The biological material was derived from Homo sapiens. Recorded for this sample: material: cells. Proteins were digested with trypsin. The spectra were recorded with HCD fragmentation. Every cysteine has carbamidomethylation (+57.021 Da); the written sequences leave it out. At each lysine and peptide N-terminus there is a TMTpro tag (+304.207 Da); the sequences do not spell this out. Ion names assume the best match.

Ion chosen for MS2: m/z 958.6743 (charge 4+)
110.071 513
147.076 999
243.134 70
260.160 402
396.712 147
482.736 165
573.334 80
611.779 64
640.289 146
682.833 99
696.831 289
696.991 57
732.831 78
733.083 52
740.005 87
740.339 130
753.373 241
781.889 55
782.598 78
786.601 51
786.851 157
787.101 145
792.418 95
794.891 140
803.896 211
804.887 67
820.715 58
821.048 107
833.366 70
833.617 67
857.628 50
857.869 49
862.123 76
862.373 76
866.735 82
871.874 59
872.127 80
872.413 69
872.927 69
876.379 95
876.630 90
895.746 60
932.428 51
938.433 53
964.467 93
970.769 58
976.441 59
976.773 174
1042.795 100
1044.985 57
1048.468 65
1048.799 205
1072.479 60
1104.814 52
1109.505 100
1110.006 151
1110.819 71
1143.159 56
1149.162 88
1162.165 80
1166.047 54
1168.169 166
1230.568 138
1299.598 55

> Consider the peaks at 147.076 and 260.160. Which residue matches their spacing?
Observed 113.084, residue mass 113.084, matched to leucine or isoleucine (L/I).

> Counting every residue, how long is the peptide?
Its length is 32 residues.

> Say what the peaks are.
mz,ion
110.071,immonium H
147.076,y(1)
243.134,y(2)-NH3
260.160,y(2)
396.712,b(4) 2+
482.736,b(6) 2+
611.779,b(8) 2+
640.289,b(9) 2+
696.831,b(10) 2+
696.991,b(16) 3+
740.005,b(17) 3+
740.339,b(17) 3+ 13C
753.373,b(11) 2+
792.418,b(4)
794.891,b(12)-H2O 2+
803.896,b(12) 2+
820.715,b(19) 3+
821.048,b(19) 3+ 13C
964.467,b(6)
976.441,b(23) 3+
976.773,b(23) 3+ 13C
1044.985,b(16) 2+
1048.468,b(25) 3+
1048.799,b(25) 3+ 13C
1109.505,b(17) 2+
1110.006,b(17) 2+ 13C
1166.047,b(18) 2+
1230.568,b(19) 2+

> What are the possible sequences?
TRDDGDEEGLLTHSEEELEHSQDTDADDGALQ - 99%

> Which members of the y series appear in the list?
y1 and y2.